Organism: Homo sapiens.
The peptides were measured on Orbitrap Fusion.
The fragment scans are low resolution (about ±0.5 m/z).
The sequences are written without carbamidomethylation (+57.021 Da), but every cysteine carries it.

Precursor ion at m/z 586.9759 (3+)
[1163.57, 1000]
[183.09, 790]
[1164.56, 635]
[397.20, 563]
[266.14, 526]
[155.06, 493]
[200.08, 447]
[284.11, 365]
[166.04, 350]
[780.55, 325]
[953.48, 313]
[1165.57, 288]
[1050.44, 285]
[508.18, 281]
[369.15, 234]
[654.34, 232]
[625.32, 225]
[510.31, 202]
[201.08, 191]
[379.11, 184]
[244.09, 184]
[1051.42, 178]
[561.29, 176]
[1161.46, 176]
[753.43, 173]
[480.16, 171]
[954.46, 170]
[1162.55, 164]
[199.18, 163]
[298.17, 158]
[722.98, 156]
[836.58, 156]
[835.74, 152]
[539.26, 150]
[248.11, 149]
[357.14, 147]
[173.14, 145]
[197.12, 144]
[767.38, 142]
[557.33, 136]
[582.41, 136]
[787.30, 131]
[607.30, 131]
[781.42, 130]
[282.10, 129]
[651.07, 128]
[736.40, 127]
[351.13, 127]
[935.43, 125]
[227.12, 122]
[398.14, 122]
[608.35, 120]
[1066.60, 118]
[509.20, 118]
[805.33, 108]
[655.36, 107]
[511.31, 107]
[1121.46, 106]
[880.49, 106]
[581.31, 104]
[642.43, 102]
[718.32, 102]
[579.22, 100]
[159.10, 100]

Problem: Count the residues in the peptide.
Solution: Residues: 16.

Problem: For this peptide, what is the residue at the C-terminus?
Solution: Residue: lysine (K).

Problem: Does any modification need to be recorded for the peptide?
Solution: Modified: yes (a heavy SILAC label on K16).

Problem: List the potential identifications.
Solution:
1) AQDGSHPLSLQDLIEK(+8.01) | 0.99

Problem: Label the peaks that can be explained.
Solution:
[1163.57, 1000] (y10)
[183.09, 790] (b2-NH3)
[1164.56, 635] (y10 M+1)
[397.20, 563] (y3)
[266.14, 526] (y2-H2O)
[155.06, 493] (y1)
[200.08, 447] (b2)
[284.11, 365] (y2)
[166.04, 350] (?)
[780.55, 325] (y14^2+)
[953.48, 313] (y8)
[1165.57, 288] (?)
[1050.44, 285] (?)
[508.18, 281] (?)
[369.15, 234] (?)
[654.34, 232] (?)
[625.32, 225] (y5)
[510.31, 202] (y4)
[201.08, 191] (?)
[379.11, 184] (?)
[244.09, 184] (?)
[1051.42, 178] (?)
[561.29, 176] (?)
[1161.46, 176] (?)
[753.43, 173] (y6)
[480.16, 171] (?)
[954.46, 170] (y8 M+1)
[1162.55, 164] (?)
[199.18, 163] (y3^2+)
[298.17, 158] (?)
[722.98, 156] (y13^2+)
[836.58, 156] (?)
[835.74, 152] (?)
[539.26, 150] (?)
[248.11, 149] (?)
[357.14, 147] (?)
[173.14, 145] (?)
[197.12, 144] (?)
[767.38, 142] (?)
[557.33, 136] (?)
[582.41, 136] (y10^2+)
[787.30, 131] (?)
[607.30, 131] (y5-H2O)
[781.42, 130] (?)
[282.10, 129] (?)
[651.07, 128] (y11^2+)
[736.40, 127] (y6-NH3)
[351.13, 127] (?)
[935.43, 125] (y8-H2O)
[227.12, 122] (?)
[398.14, 122] (y3 M+1)
[608.35, 120] (?)
[1066.60, 118] (y9)
[509.20, 118] (?)
[805.33, 108] (?)
[655.36, 107] (?)
[511.31, 107] (?)
[1121.46, 106] (?)
[880.49, 106] (?)
[581.31, 104] (?)
[642.43, 102] (?)
[718.32, 102] (?)
[579.22, 100] (?)
[159.10, 100] (?)

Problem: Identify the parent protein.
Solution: Protein transport protein Sec31A (SEC31A, O94979), residues 708 to 723.

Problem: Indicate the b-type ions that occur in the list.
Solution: b2.

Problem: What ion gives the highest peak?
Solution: What appears at m/z 1163.57 is y10, namely the last 10 residues (PLSLQDLIEK), charge 1+.